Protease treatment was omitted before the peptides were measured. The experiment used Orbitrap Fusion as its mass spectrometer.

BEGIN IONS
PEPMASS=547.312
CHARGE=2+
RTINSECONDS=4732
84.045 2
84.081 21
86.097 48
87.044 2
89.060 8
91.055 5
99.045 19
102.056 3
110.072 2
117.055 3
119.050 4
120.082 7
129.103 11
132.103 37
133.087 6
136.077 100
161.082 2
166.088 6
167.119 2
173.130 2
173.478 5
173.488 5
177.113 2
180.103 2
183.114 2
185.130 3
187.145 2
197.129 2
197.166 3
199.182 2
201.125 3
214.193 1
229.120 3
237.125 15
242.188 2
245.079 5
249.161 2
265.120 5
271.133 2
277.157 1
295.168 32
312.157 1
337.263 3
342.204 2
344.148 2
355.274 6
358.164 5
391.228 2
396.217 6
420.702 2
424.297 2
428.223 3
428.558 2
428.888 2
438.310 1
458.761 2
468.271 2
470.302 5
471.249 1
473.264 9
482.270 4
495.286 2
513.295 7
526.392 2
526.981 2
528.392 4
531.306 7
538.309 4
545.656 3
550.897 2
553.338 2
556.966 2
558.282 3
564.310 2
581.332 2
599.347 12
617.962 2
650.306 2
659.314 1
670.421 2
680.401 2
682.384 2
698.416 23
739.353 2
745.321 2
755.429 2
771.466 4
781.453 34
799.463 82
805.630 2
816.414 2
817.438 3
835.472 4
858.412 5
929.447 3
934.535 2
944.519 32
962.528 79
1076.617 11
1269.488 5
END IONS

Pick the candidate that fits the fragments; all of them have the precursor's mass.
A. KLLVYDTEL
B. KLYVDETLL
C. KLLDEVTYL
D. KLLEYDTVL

Choice C, KLLDEVTYL. b and y ions matched to peaks: 5 for A, 3 for B, 12 for C and 5 for D.

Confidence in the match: confident, 99%
Fragment ions: {"imm. E-H2O": 84.045, "imm. K-NH3": 84.081, "imm. L/I": 86.097, "imm. E": 102.056, "y1+": 132.103, "imm. Y": 136.077, "internal VT-CO": 173.130, "internal VT-H2O": 183.114, "internal VT": 201.125, "a2+": 214.193, "internal LD": 229.120, "internal TY-CO": 237.125, "b2+": 242.188, "internal DE": 245.079, "internal TY": 265.120, "y2-H2O+": 277.157, "y2+": 295.168, "b3-H2O+": 337.263, "internal LLD": 342.204, "internal DEV": 344.148, "b3+": 355.274, "internal LDE": 358.164, "b7-H2O++": 391.228, "y3+": 396.217, "b4+": 470.302, "internal LLDE": 471.249, "y4+": 495.286, "prec-H2O++": 538.309, "b5-H2O+": 581.332, "b5+": 599.347, "a6+": 670.421, "b6-H2O+": 680.401, "b6+": 698.416, "y6+": 739.353, "a7+": 771.466, "b7-H2O+": 781.453, "b7+": 799.463, "a8+": 934.535, "b8-H2O+": 944.519, "b8+": 962.528}